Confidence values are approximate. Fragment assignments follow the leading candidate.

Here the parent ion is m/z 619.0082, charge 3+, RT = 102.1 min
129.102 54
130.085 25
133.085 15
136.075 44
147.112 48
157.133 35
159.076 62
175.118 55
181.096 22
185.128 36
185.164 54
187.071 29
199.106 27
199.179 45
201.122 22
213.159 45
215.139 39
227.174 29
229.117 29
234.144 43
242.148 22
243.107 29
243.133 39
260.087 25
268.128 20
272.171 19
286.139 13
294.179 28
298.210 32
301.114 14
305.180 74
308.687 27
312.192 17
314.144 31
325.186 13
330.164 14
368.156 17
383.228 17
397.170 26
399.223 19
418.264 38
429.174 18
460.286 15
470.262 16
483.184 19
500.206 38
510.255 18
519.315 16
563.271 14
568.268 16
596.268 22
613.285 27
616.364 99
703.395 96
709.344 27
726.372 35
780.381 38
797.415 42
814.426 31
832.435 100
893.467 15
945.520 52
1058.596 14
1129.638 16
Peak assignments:
y1 +K 147.112
y2 +S 234.144
y3 +A 305.180
y4 +I 418.264
y5 +T 519.315
y6 +P 616.364
y6++ 308.687
y7 +S 703.395
y8 +E 832.435
y9 +L 945.520
y10 +L 1058.596
y11 +A 1129.638
b2 +DA 187.071
b3 +N 301.114
b4 +Q 429.174
b5 +A 500.206
b6 +L 613.285
b7 +L 726.372
b8 +A 797.415
y1-H2O 129.102
y1-NH3 130.085
y4-NH3++ 201.122
y8-H2O 814.426
b5-NH3 483.184
b6-NH3 596.268
b7-NH3 709.344
b8-NH3 780.381
b9-NH3 893.467
a2 159.076
int(AL-CO) 157.133
int(PT-H2O) 181.096
int(AL) 185.128
int(PT) 199.106
int(LL-CO) 199.179
int(TI) 215.139
int(LL) 227.174
int(NQ) 243.107
int(LE) 243.133
int(SPT-H2O) 268.128
int(SPT) 286.139
int(PTI-H2O) 294.179
int(ALL) 298.210
int(PTI) 312.192
int(ANQ) 314.144
int(LES) 330.164
int(PTIA) 383.228
int(SPTI) 399.223
int(PTIAS) 470.262
Match: DANQALLALLESPTIASK
Conf.: confident
Next best: none close
Molecular formula: C81H139N21O28; Mass error: -3.8 ppm; Explained intensity: 79%; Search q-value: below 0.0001; Protein match: Phosphoribosylformylglycinamidine synthase subunit PurL (purL, A0A0K2G9U4); Protein positions: 397-414; Measured neutral mass: 1854.003 Da

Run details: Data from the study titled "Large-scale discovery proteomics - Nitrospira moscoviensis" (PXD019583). Biological source: Nitrospira moscoviensis. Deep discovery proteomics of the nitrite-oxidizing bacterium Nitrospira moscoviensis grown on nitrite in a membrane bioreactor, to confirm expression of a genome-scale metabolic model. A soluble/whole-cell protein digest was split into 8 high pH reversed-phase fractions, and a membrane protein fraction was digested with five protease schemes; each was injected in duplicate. Recorded for this sample: run type: fraction series; strain: M-1; genome: NZ_CP011801.1; material: cells; medium: NOB mineral salts medium with nitrite; setting: membrane bioreactor, steady state; extract: soluble protein fraction, high pH reversed-phase fractionated; fraction: high pH fraction 6. Cleaved with trypsin. The peptides were measured on Q Exactive.